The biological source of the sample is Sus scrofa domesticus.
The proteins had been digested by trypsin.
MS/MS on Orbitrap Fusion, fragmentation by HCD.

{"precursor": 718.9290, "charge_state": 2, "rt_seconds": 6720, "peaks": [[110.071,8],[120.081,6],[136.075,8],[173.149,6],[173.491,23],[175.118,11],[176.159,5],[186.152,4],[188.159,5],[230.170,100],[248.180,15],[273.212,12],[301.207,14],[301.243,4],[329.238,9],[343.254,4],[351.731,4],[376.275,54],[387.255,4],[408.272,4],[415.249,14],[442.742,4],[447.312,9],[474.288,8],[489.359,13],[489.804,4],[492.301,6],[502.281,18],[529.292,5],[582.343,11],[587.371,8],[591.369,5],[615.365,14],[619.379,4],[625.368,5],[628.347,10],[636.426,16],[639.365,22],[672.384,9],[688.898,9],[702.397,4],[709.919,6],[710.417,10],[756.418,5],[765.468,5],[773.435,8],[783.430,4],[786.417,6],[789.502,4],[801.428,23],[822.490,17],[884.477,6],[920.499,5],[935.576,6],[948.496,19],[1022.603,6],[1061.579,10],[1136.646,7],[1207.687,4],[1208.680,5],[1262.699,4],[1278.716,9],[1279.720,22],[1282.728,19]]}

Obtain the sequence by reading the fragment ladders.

The precursor at m/z 718.9290 with charge 2+ has a neutral mass of 1435.843 Da.

y series read C-terminus first; origin at water plus a proton (19.018):
y1 376.275: +357.257 = K(+229.16)
y2 489.359: +113.084 = L/I
y3 636.426: +147.067 = F
y4 765.468: +129.042 = E
y5 822.490: +57.022 = G
y6 935.576: +113.086 = L/I
y7 1022.603: +87.027 = S
y8 1136.646: +114.043 = N
Step from the final y ion to the whole peptide (MH+): 300.20 = A with the terminal +229.16

b series, reading in from the N-terminus, initial value a proton (1.007):
b1 301.207: +300.200 = A with the terminal +229.16
b2 415.249: +114.042 = N
b3 502.281: +87.032 = S
b4 615.365: +113.084 = L/I
b5 672.384: +57.019 = G
b6 801.428: +129.044 = E
b7 948.496: +147.068 = F
b8 1061.579: +113.083 = L/I
Final b -> MH+ less water: 357.26 = K(+229.16)

The matched peptide reads [TMT6plex]-ANSLGEFIK[TMT6plex] and has a calculated mass of 1435.844 Da. Telling L from I takes more than these masses.

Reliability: 99%
Assignments:
imm(F)	120.081
cleaved tag	230.170
a1	273.212
b1	301.207
y1	376.275
a2	387.255
b2	415.249
a3	474.288
y2	489.359
b3	502.281
a4	587.371
b4	615.365
y3	636.426
b5	672.384
prec-H2O^2	709.919
prec-NH3^2	710.417
y4	765.468
a6	773.435
b6	801.428
y5	822.490
a7	920.499
y6	935.576
b7	948.496
y7	1022.603
b8	1061.579
y8	1136.646